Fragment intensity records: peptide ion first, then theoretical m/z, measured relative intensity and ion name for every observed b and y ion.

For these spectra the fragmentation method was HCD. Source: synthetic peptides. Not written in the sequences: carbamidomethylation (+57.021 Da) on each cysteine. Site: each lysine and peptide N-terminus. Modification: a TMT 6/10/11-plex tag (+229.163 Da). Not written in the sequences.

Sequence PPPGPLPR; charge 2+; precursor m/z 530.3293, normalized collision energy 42
(175.119 : 390) <y_1>
(272.172 : 310) <y_2>
(318.695 : 40) <y_6(2+)>
(327.223 : 140) <b_1>
(367.221 : 70) <y_7(2+)>
(385.256 : 20) <y_3>
(424.276 : 50) <b_2>
(482.309 : 90) <y_4>
(539.330 : 90) <y_5>
(578.350 : 1000) <b_4>
(636.383 : 280) <y_6>
(675.403 : 40) <b_5>
(733.436 : 660) <y_7>
(788.487 : 210) <b_6>

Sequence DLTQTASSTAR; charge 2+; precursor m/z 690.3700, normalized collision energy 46
(175.119 : 780) <y_1>
(246.156 : 110) <y_2>
(345.197 : 1000) <b_1>
(347.204 : 70) <y_3>
(434.236 : 80) <y_4>
(458.281 : 350) <b_2>
(521.268 : 80) <y_5>
(559.329 : 380) <b_3>
(592.305 : 100) <y_6>
(687.387 : 380) <b_4>
(693.353 : 90) <y_7>
(788.435 : 190) <b_5>
(821.411 : 60) <y_8>
(859.472 : 80) <b_6>
(922.459 : 70) <y_9>
(946.504 : 50) <b_7>
(1033.536 : 10) <b_8>
(1035.543 : 190) <y_10>

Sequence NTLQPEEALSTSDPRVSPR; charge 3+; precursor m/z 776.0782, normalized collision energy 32
(175.119 : 20) <y_1>
(356.217 : 1000) <y_6(2+)>
(445.261 : 20) <b_2>
(558.345 : 39) <b_3>
(643.347 : 20) <y_12(2+)>
(686.403 : 137) <b_4>
(711.426 : 59) <y_6>
(820.916 : 39) <y_15(2+)>
(1041.541 : 20) <b_7>
(1112.578 : 20) <b_8>
(1615.801 : 137) <b_13>

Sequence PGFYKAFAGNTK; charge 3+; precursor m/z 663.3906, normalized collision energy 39
(376.276 : 1000) <y_1>
(384.244 : 330) <b_2>
(477.323 : 360) <y_2>
(526.321 : 480) <b_5(2+)>
(531.313 : 400) <b_3>
(561.839 : 610) <b_6(2+)>
(591.366 : 220) <y_3>
(635.373 : 490) <b_7(2+)>
(647.898 : 220) <y_8(2+)>
(648.388 : 1000) <y_4>
(670.892 : 270) <b_8(2+)>
(694.376 : 240) <b_4>
(699.403 : 150) <b_9(2+)>
(719.425 : 600) <y_5>
(729.429 : 340) <y_9(2+)>
(756.424 : 250) <b_10(2+)>
(802.964 : 160) <y_10(2+)>
(806.948 : 80) <b_11(2+)>
(831.474 : 190) <y_11(2+)>
(866.493 : 410) <y_6>
(937.530 : 490) <y_7>

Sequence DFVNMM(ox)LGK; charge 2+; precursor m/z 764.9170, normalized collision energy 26
(345.197 : 931) <b_1>
(376.276 : 345) <y_1>
(433.297 : 759) <y_2>
(492.266 : 586) <b_2>
(546.381 : 483) <y_3>
(591.334 : 1000) <b_3>
(693.417 : 310) <y_4>
(705.377 : 552) <b_4>
(824.457 : 276) <y_5>
(836.417 : 621) <b_5>
(938.500 : 655) <y_6>
(983.453 : 310) <b_6>
(1037.568 : 241) <y_7>
(1096.537 : 276) <b_7>
(1153.558 : 138) <b_8>
(1184.637 : 310) <y_8>

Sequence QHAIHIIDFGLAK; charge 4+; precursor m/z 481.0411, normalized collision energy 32
(120.081 : 100) <F immonium>
(224.160 : 70) <y_2(2+)>
(248.147 : 10) <b_2(2+)>
(280.702 : 20) <y_3(2+)>
(283.666 : 20) <b_3(2+)>
(340.208 : 20) <b_4(2+)>
(358.229 : 20) <b_1>
(376.276 : 630) <y_1>
(386.559 : 80) <b_8(3+)>
(408.738 : 780) <b_5(2+)>
(447.313 : 1000) <y_2>
(454.589 : 30) <b_10(3+)>
(465.280 : 390) <b_6(2+)>
(492.284 : 20) <b_11(3+)>
(495.288 : 20) <b_2>
(521.822 : 150) <b_7(2+)>
(560.397 : 80) <y_3>
(566.325 : 60) <b_3>
(579.335 : 610) <b_8(2+)>
(617.418 : 50) <y_4>
(652.869 : 90) <b_9(2+)>
(679.409 : 210) <b_4>
(681.380 : 540) <b_10(2+)>
(737.922 : 10) <b_11(2+)>
(816.468 : 60) <b_5>
(929.552 : 20) <b_6>

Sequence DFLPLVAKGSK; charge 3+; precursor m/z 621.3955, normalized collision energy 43
(345.197 : 1000) <b_1>
(376.276 : 220) <y_1>
(439.297 : 30) <y_4(2+)>
(463.308 : 50) <y_2>
(474.816 : 80) <y_5(2+)>
(492.266 : 300) <b_2>
(520.329 : 230) <y_3>
(524.350 : 70) <y_6(2+)>
(580.892 : 20) <y_7(2+)>
(605.350 : 240) <b_3>
(629.418 : 280) <y_8(2+)>
(671.929 : 20) <b_8(2+)>
(685.960 : 60) <y_9(2+)>
(702.402 : 30) <b_4>
(759.495 : 90) <y_10(2+)>
(815.486 : 80) <b_5>
(877.587 : 40) <y_4>
(914.555 : 30) <b_6>
(948.624 : 60) <y_5>
(985.592 : 20) <b_7>
(1047.693 : 30) <y_6>
(1160.777 : 20) <y_7>
(1257.829 : 30) <y_8>

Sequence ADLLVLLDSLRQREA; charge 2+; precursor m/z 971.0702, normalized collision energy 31
(301.207 : 70) <b_1>
(375.199 : 50) <y_3>
(416.234 : 410) <b_2>
(430.241 : 60) <y_7(2+)>
(503.257 : 110) <y_4>
(529.318 : 140) <b_3>
(642.402 : 230) <b_4>
(659.358 : 20) <y_5>
(706.915 : 30) <y_12(2+)>
(719.945 : 20) <b_11(2+)>
(741.471 : 250) <b_5>
(763.457 : 1000) <y_13(2+)>
(772.442 : 10) <y_6>
(820.970 : 80) <y_14(2+)>
(854.555 : 150) <b_6>
(859.474 : 880) <y_7>
(862.025 : 230) <b_13(2+)>
(926.546 : 300) <b_14(2+)>
(967.639 : 90) <b_7>
(974.501 : 60) <y_8>
(1082.666 : 570) <b_8>
(1087.585 : 40) <y_9>
(1200.670 : 50) <y_10>
(1299.738 : 30) <y_11>
(1412.822 : 20) <y_12>
(1438.883 : 20) <b_11>

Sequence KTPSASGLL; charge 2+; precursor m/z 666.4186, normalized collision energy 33
(132.102 : 10) <y_1>
(245.186 : 50) <y_2>
(436.784 : 110) <b_4(2+)>
(472.302 : 190) <b_5(2+)>
(515.818 : 280) <b_6(2+)>
(544.329 : 990) <b_7(2+)>
(600.871 : 1000) <b_8(2+)>
(688.476 : 70) <b_2>
(745.409 : 20) <y_8>
(872.561 : 20) <b_4>
(943.598 : 30) <b_5>
(1030.630 : 20) <b_6>
(1087.651 : 40) <b_7>

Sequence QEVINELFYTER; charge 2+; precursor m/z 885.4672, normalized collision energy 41
(175.119 : 900) <y_1>
(304.162 : 110) <y_2>
(358.229 : 650) <b_1>
(405.209 : 120) <y_3>
(487.271 : 1000) <b_2>
(568.273 : 140) <y_4>
(586.340 : 810) <b_3>
(699.424 : 450) <b_4>
(715.341 : 110) <y_5>
(813.467 : 370) <b_5>
(828.425 : 280) <y_6>
(942.509 : 650) <b_6>
(957.468 : 100) <y_7>
(1055.593 : 320) <b_7>
(1071.510 : 130) <y_8>
(1184.595 : 140) <y_9>
(1202.662 : 50) <b_8>
(1283.663 : 100) <y_10>
(1412.706 : 130) <y_11>
(1595.815 : 50) <b_11>